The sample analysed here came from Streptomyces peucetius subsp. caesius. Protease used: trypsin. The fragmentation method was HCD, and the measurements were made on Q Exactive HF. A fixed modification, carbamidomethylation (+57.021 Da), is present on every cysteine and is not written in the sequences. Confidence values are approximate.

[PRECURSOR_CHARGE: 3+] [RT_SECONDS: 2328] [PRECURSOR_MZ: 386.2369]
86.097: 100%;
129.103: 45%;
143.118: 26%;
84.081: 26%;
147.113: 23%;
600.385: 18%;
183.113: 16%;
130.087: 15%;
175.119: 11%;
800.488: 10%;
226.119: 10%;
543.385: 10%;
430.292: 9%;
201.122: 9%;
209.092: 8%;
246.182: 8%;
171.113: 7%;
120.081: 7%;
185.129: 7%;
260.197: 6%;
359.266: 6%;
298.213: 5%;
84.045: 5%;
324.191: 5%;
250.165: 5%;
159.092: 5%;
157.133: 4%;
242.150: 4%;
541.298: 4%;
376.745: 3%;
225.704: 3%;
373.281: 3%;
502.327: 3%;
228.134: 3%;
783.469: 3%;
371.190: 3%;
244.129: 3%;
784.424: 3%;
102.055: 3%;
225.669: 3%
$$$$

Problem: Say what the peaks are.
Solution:
147.113	y1
260.197	y2
373.281	y3
502.327	y4
800.488	y7
784.424	b7
129.103	y1-H2O
130.087	y1-NH3
783.469	y7-NH3
201.122	a2
84.045	immonium E-H2O
84.081	immonium K-NH3
86.097	immonium L/I
102.055	immonium E

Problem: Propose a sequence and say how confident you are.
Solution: IDKGLQELIK
Confidence: very strong
Lower-ranked matches: none